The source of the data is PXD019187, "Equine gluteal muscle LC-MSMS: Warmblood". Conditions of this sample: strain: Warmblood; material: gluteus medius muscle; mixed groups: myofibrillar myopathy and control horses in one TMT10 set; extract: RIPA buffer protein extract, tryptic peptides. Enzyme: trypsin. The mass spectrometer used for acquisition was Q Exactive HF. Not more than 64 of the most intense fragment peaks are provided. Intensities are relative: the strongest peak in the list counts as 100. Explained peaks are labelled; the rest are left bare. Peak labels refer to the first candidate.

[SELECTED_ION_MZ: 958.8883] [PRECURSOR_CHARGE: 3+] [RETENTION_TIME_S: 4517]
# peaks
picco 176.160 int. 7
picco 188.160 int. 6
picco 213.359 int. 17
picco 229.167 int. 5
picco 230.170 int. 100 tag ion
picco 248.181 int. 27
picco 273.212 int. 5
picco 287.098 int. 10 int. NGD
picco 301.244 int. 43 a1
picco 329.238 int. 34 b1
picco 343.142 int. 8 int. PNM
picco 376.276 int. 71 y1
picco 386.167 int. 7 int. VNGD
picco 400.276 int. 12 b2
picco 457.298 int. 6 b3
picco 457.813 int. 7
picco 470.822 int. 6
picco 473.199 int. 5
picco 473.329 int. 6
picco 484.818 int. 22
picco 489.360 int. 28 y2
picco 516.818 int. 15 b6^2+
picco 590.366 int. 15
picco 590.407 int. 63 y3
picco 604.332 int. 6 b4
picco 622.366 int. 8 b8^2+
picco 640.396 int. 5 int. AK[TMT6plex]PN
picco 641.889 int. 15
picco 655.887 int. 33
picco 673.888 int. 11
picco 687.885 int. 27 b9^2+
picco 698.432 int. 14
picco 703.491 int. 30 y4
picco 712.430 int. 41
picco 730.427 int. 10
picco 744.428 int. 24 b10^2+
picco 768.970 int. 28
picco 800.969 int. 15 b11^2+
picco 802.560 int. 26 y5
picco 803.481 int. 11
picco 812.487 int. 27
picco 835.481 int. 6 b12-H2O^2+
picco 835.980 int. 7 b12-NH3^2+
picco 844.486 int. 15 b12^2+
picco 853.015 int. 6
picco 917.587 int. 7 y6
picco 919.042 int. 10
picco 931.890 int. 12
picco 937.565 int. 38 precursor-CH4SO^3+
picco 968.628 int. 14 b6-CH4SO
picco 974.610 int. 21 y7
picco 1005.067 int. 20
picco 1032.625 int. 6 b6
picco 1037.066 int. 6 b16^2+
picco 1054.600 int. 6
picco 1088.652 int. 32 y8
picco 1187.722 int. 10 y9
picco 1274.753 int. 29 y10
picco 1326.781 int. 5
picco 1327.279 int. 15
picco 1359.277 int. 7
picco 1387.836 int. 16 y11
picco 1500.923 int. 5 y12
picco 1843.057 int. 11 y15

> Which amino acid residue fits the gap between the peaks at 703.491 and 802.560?
The gap comes to 99.069. The residue that fits is valine (V), residue mass 99.068.

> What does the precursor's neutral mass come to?
From (m/z − 1.00728) × 3 we get 2873.643 Da.

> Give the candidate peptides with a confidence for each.
[TMT6plex]-VAGM[Oxidation]AK[TMT6plex]PNMIISVNGDVITIK[TMT6plex] (confidence 99%)